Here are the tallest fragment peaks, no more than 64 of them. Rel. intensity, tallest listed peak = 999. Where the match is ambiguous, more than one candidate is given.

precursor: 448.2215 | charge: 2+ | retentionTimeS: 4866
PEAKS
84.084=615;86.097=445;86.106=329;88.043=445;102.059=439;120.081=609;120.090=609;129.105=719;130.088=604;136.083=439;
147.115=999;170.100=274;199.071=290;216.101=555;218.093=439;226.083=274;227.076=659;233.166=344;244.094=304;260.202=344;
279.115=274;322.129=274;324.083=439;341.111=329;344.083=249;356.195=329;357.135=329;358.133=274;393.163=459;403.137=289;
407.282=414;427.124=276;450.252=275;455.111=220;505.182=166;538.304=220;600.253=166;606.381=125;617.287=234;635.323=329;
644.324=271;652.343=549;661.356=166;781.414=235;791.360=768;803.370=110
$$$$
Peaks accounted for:
y1	147.115
y2	260.202
y4	538.304
y5	652.343
b2	244.094
b3	358.133
y1-NH3	130.088
y5-NH3	635.323
b2-H2O	226.083
b3-NH3	341.111
a2	216.101
imm L/I	86.097
imm F	120.081
Peptide: NENMFLK
Est. probability: 85%
Calculated monoisotopic mass: 894.4269 Da
Precursor mass error: +1.7 ppm
Share of listed intensity explained: 33%
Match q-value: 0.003
Measured neutral mass: 894.428 Da
Residues the ladder does not order: N1-E2, M4-F5

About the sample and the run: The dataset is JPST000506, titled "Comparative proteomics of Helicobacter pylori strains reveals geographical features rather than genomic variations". Sample conditions: organism: Helicobacter pylori. Digestion of the proteins employed trypsin.